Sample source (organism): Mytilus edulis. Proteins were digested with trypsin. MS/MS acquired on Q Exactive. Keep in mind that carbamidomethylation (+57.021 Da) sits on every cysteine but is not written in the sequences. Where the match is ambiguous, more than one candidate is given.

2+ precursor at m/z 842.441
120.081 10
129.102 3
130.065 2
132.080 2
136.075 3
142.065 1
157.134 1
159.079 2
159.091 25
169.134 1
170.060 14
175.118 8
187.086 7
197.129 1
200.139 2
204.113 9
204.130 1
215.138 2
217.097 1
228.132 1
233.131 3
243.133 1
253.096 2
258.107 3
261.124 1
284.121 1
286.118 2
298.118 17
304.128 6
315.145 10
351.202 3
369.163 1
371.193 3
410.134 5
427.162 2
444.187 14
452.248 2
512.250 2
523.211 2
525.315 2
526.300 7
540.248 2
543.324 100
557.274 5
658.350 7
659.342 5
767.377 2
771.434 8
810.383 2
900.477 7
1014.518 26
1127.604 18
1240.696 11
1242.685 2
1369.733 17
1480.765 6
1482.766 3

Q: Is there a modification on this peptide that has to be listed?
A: No, nothing to report.

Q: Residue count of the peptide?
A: The peptide is 14 residues long.

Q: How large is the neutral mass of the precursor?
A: 1682.867 Da, i.e. (m/z − 1.00728) × 2.

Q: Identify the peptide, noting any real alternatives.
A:
1) WQELLNELDPSALR (very strong)

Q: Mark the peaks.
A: 159.091 imm. W; 175.118 y1; 200.139 internal LN-28; 215.138 internal EL-28; 228.132 internal LN; 243.133 internal EL; 258.107 internal QE; 298.118 b2-17; 315.145 b2; 371.193 internal QEL; 427.162 b3-17; 444.187 b3; 525.315 y5-18; 526.300 y5-17; 540.248 b4-17; 543.324 y5; 557.274 b4; 658.350 y6; 767.377 b6-17; 771.434 y7; 900.477 y8; 1014.518 y9; 1127.604 y10; 1240.696 y11; 1369.733 y12; 1480.765 y13-17

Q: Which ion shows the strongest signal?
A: That's y5 at m/z 543.324, in other words the last 5 residues (PSALR), charge 1+.

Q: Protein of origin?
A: DOCK1 (MEDL_5182, A0A8S3Q4U3), residues 641 to 654.

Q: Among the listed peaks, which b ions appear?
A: b2, b3 and b4.

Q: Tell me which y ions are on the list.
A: y1, y5, y6, y7, y8, y9, y10, y11 and y12.